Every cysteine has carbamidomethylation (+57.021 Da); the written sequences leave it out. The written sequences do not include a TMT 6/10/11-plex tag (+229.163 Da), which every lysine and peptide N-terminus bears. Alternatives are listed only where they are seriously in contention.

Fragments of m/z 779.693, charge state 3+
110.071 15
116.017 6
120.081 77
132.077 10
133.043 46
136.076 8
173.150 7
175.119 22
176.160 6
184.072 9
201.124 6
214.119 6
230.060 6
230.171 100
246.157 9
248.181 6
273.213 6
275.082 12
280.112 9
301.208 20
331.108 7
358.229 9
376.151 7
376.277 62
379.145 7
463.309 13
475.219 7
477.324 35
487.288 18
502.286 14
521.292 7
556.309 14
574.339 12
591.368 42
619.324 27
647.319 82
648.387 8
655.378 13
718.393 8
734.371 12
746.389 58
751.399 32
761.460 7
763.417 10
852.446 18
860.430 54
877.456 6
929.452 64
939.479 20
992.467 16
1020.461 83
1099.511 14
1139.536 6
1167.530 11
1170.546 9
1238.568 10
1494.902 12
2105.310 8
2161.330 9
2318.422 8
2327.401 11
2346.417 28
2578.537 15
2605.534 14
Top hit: AWCVNCFACSTCNTK
Confidence: 99%
Modifications: only the fixed ones; Backbone bonds with an ion: 14 of 14; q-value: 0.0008; Source protein: LIM and senescent cell antigen-like-containing domain protein 1 (LIMS1, P48059); Protein positions: 270-284; Protein's organism: Homo sapiens; Precursor neutral mass: 2336.057 Da; Order taken from the database: none
Marked peaks:
mz,ion
376.277,y1
477.324,y2
591.368,y3
751.399,y4
852.446,y5
939.479,y6
1099.511,y7
1170.546,y8
301.208,b1
487.288,b2
647.319,b3
746.389,b4
860.430,b5
1020.461,b6
1167.530,b7
1238.568,b8
574.339,y3-NH3
734.371,y4-NH3
273.213,a1
619.324,a3
718.393,a4
992.467,a6
1139.536,a7
214.119,internal VN
275.082,internal NC
379.145,internal CFA
120.081,imm F
133.043,imm C(cam)
230.171,tag ion

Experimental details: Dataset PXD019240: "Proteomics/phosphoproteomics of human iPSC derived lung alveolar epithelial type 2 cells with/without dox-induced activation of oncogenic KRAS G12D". The analysed material came from Homo sapiens. Sample conditions: strain: iPSC line with NKX2-1 GFP and SFTPC tdTomato reporters; material: iPSC-derived alveolar epithelial type 2 cells; genotype: doxycycline-inducible KRAS G12D in AAVS1; extract: whole proteome; tmt mix: doxycycline vs vehicle. Cleaved with trypsin. The peptides were measured on Q Exactive HF-X. The software merged each recognised isotope cluster into one peak at charge 1.